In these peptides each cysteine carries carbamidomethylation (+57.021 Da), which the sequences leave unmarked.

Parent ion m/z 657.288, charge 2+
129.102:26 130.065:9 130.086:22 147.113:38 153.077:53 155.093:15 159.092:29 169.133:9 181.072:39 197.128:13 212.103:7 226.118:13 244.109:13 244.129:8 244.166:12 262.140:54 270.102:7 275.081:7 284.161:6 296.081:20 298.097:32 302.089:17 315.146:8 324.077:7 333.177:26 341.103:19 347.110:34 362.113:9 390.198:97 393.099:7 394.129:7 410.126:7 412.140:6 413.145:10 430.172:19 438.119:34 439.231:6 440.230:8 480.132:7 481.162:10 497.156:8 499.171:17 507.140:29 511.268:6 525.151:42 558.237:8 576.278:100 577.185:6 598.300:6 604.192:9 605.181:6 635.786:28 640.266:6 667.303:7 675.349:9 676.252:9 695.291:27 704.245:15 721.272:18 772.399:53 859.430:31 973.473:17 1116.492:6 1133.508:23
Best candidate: [+43.0058]-HCNSPVWGADK, probability 99%
Calculated monoisotopic mass: 1312.5619 Da; Share of listed intensity explained: 67%; Backbone bonds with an ion: 10 of 10; Species: Homo sapiens; Neutral mass: 1312.561 Da
Explained peaks:
129.102,y_1-H2O
130.086,y_1-NH3
147.113,y_1
153.077,a_1
159.092,immonium W
169.133,int. PV-CO
181.072,b_1
197.128,int. PV
244.109,int. WG
244.129,y_2-H2O
262.140,y_2
275.081,int. CN
284.161,int. SPV
315.146,int. WGA
333.177,y_3
341.103,b_2
362.113,int. CNS
390.198,y_4
430.172,int. WGAD
438.119,b_3-NH3
440.230,int. PVWG
511.268,int. PVWGA
525.151,b_4-NH3
576.278,y_5
675.349,y_6
721.272,b_6-NH3
772.399,y_7
859.430,y_8
973.473,y_9
1133.508,y_10

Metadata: Sample from Homo sapiens. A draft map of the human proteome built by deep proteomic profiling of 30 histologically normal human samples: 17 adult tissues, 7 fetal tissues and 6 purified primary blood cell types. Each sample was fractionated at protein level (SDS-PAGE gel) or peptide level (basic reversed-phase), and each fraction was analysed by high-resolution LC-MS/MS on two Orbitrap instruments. Sample conditions: clinical group: histologically normal; time: adult; material: monocytes; extract: basic reversed-phase peptide fractionation; method: basic reversed-phase fractionation, LTQ Orbitrap Elite; fraction: 22. Fragmentation was done with HCD.